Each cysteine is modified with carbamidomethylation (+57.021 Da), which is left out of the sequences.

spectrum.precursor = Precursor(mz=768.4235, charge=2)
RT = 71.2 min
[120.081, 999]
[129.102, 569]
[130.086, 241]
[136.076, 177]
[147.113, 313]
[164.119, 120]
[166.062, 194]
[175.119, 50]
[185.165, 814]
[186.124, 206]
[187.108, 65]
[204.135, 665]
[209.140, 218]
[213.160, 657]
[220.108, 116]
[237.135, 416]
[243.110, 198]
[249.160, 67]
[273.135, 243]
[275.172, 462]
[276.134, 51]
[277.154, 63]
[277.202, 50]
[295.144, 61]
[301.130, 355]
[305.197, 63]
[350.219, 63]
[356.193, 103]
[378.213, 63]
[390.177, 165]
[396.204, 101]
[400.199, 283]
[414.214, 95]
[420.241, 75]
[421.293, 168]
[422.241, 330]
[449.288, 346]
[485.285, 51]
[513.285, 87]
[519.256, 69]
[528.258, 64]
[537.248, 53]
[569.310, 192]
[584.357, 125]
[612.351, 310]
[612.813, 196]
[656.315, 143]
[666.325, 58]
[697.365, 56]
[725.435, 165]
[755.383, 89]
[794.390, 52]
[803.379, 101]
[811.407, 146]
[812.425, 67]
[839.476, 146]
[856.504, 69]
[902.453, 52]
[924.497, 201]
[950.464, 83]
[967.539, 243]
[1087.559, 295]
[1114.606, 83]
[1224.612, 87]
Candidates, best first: {"VIVHYINQFFAGK": "99%"}
Mods: none | Elemental formula: C75H110N18O17 | Theoretical neutral mass: 1534.8296 Da | Mass error: +1.8 ppm | Share of listed intensity explained: 88% | Bond coverage: 11 of 12 | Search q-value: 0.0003 | From protein: Glycine reductase complex selenoprotein GrdB2 (grdB-2, Q73KU8) | Species: Treponema denticola | Measured neutral mass: 1534.832 Da | Stretches of unproven order: V1-I2
Ion assignments: 120.081 -> F immonium, 129.102 -> y1-18, 130.086 -> y1-17, 136.076 -> Y immonium, 147.113 -> y1, 185.165 -> a2, 186.124 -> y2-18, 187.108 -> y2-17, 204.135 -> y2, 209.140 -> VH-28 internal, 213.160 -> b2, 237.135 -> VH internal, 243.110 -> NQ internal, 249.160 -> YI-28 internal, 273.135 -> HY-28 internal, 275.172 -> y3, 276.134 -> QF internal, 277.154 -> YI internal, 295.144 -> FF internal, 301.130 -> HY internal, 350.219 -> IVH internal, 356.193 -> INQ internal, 390.177 -> NQF internal, 400.199 -> VHY internal, 414.214 -> HYI internal, 420.241 -> b7(2+), 421.293 -> a4, 422.241 -> y4, 449.288 -> b4, 513.285 -> IVHY internal, 519.256 -> YINQ internal, 528.258 -> HYIN internal, 537.248 -> NQFF internal, 569.310 -> y5, 584.357 -> a5, 612.351 -> b5, 612.813 -> y10(2+), 697.365 -> y6, 725.435 -> b6, 794.390 -> y7-17, 811.407 -> y7, 839.476 -> b7, 924.497 -> y8, 967.539 -> b8, 1087.559 -> y9, 1114.606 -> b9, 1224.612 -> y10

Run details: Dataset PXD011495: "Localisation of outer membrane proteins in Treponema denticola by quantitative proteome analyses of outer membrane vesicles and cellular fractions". Biological source: Treponema denticola ATCC 35405. Conditions of this sample: strain: ATCC 35405. Enzyme used for proteolysis: trypsin. The peptide ions were fragmented by HCD; the mass spectrometer was Q Exactive.